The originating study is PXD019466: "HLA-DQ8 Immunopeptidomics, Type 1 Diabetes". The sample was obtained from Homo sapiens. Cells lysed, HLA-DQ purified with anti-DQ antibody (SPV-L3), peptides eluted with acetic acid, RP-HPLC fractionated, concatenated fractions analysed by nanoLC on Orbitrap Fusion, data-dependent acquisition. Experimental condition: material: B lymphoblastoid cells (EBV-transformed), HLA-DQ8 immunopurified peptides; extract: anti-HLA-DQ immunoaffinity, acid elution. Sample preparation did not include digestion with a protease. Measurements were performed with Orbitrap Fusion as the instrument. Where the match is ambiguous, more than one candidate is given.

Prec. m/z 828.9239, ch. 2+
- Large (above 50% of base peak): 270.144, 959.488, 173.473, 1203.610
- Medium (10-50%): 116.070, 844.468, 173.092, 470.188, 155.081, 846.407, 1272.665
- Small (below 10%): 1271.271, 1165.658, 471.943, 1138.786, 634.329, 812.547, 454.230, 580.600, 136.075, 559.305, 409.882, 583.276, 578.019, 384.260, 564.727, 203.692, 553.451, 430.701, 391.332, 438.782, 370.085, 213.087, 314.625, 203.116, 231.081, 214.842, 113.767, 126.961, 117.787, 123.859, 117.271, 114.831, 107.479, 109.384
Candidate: DPLPAHSGALPFPSPGP
P(correct): 90%
Mods: none
Precursor error: +1.5 ppm
Cleavages seen: 7 of 16
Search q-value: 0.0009
Protein: Tyrosine-protein phosphatase non-receptor type 23 (PTPN23, Q9H3S7)
Protein positions: 1025-1041
Measured neutral mass: 1655.833 Da
Peak identities:
116.07 → y1
173.09 → y2
270.14 → y3
454.23 → y5
213.09 → b2
846.41 → b9
959.49 → b10
1203.61 → b12
155.08 → y2-H2O